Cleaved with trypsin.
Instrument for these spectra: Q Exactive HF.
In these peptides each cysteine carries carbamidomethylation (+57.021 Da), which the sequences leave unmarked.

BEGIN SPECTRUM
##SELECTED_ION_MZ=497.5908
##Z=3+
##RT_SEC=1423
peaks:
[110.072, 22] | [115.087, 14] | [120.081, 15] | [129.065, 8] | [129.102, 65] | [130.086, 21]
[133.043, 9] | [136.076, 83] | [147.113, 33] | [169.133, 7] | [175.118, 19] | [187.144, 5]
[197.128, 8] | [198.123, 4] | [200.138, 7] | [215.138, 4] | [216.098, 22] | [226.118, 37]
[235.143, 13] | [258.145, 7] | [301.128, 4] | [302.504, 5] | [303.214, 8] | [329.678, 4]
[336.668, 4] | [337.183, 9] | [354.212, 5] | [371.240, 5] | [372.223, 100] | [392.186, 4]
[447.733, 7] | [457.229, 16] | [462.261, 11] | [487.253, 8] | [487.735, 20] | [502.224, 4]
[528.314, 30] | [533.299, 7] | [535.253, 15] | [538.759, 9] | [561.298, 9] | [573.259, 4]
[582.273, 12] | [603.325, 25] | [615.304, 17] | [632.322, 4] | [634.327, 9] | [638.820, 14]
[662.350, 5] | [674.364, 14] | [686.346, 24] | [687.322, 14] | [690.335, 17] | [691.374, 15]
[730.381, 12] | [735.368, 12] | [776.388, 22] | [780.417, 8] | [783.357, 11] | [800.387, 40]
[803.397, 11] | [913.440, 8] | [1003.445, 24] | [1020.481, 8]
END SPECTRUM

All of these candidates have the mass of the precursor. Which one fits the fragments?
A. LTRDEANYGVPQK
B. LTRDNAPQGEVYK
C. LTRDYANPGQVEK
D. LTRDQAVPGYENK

Answer: A

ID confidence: almost certain, 99%
Ion assignments: 129.102: y1-H2O, 130.086: y1-NH3, 136.076: immonium Y, 147.113: y1, 187.144: a2, 197.128: b2-H2O, 198.123: int(PQ-CO), 215.138: b2, 226.118: int(PQ), 258.145: y2-NH3, 354.212: b3-NH3, 371.240: b3, 372.223: y3, 392.186: b7-NH3++, 502.224: b9-NH3++, 528.314: y5, 615.304: b5, 638.820: y11++, 686.346: b6, 691.374: y6, 783.357: b7-NH3, 800.387: b7, 1003.445: b9-NH3, 1020.481: b9